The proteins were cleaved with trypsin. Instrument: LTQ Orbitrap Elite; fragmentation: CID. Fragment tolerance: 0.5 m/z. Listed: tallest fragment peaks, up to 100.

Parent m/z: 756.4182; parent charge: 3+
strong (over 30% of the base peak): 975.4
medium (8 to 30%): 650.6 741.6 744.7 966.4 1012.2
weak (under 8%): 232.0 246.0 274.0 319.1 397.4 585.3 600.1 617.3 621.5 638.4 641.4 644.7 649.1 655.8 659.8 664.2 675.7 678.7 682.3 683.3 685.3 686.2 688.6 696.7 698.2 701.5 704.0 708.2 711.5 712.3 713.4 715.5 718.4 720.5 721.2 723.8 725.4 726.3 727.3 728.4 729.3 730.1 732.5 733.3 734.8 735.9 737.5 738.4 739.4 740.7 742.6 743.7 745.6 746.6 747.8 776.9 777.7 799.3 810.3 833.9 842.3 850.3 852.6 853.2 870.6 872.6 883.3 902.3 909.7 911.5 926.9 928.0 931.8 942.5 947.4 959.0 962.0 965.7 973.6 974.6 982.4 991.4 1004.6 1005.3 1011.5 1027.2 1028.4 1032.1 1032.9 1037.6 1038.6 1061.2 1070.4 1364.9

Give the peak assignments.
246.0 y2 | 585.3 y5 | 713.4 y6 | 776.9 y14++ | 975.4 y18++ | 1032.1 y19++ | 319.1 b2 | 1011.5 b18++ | 1061.2 b19++ | 650.6 y18+++ or b12-NH3++ | 966.4 y18-H2O++ or y18-NH3++

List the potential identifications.
(+57.02)-FNPSVLKDSALSTHKPIEVK (confidence 0.85)

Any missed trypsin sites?
Yes, 1; the enzyme did not cut after K7.

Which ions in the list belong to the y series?
y2, y5, y6, y14, y18 and y19.

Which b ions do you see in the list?
b2, b18 and b19.

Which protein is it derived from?
Isoform 2 of LIM domain-binding protein 3 (Ldb3, Q9JKS4-2), residues 122 to 141; the same sequence is also encoded elsewhere (other genes: 1).